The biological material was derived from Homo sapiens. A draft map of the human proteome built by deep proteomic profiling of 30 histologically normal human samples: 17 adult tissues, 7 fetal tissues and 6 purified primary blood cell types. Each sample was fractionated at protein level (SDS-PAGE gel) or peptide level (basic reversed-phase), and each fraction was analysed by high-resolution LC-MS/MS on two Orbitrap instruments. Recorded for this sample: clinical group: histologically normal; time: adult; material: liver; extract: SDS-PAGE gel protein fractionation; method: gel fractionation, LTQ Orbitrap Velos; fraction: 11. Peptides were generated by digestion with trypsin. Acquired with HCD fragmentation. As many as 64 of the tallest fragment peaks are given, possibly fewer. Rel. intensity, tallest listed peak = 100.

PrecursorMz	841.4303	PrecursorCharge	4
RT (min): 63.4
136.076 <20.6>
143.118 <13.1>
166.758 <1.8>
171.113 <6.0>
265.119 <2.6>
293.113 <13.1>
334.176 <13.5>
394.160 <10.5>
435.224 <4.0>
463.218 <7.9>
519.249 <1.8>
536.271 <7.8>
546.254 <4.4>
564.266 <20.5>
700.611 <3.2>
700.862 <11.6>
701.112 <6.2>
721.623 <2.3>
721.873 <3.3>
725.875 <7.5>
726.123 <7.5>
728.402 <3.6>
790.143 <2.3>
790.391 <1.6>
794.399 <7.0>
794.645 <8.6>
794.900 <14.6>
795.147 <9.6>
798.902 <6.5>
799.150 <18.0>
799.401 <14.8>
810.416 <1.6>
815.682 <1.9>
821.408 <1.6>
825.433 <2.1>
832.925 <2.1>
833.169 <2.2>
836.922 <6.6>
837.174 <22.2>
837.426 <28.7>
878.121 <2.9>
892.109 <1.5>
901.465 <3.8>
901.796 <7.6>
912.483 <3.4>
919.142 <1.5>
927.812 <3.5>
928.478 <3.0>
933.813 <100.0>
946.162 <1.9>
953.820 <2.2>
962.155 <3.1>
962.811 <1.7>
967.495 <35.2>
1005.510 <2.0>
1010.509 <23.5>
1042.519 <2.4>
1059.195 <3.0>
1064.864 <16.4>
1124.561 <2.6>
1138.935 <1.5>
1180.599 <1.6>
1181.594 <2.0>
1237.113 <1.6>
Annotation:
136.076,Imm-Y
143.118,a2
171.113,b2
265.119,int(YE-CO)
293.113,int(YE)
334.176,b3
394.160,int(YET)
435.224,a4
463.218,b4
536.271,a5
546.254,b5-H2O
564.266,b5
798.902,y27 4+
799.150,y27 4+ isotope
799.401,y27 4+ 2nd isotope
836.922,parent-H2O 4+
837.174,parent-NH3 4+
837.426,parent-NH3 4+ isotope
901.465,y23 3+
901.796,y23 3+ isotope
933.813,y24 3+
967.495,y25 3+
1010.509,y26 3+
1042.519,y17 2+
1064.864,y27 3+
1180.599,y19 2+
Proposed sequence: GIYETPAGTILYHAHLDIEAFTM(ox)DREVRK, 0.90
PTMs: oxidation on M23
Formula: C150H232N40O46S
Calculated mass: 3361.6765 Da
Precursor mass error: +4.6 ppm
Matched intensity: 74%
From protein: Argininosuccinate synthase (ASS1, P00966)
Position in protein: 280-308
Protein's organism: Homo sapiens
Observed mass: 3361.692 Da
Order not fixed by the main ion series: G1-I2, A7-I10, L11-Y12, H13-K29